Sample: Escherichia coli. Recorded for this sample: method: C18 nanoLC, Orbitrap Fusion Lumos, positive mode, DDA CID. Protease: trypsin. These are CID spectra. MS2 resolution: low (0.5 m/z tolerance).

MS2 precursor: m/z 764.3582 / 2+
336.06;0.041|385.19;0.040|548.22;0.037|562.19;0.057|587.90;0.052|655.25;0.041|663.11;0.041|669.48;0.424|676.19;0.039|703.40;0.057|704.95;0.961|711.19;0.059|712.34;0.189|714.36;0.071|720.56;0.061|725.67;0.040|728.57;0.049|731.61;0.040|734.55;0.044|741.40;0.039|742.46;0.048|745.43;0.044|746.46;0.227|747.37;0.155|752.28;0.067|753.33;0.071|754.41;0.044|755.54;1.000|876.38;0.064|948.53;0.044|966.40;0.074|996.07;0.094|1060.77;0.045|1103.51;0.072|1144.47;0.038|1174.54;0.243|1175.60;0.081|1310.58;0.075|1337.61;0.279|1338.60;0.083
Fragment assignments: 755.54 prec-H2O²⁺, 1337.61 b12, 1174.54 b11, 747.37 b7, 1338.60 b12 iso1, 1175.60 b11 iso1, 966.40 y10, 1103.51 b10, 876.38 b8, 562.19 b4, 948.53 y10-H2O, 336.06 y3-H2O, 676.19 b6
Proposed peptide: LFDWGGAENLAYAT (very high, 99%)
PTMs: none; Monoisotopic mass: 1526.7042 Da; Precursor error: -1.5 ppm; Backbone bonds with an ion: 7 of 13; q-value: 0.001; Species: Escherichia coli; Observed mass: 1526.702 Da; Termini: one end was not made by the enzyme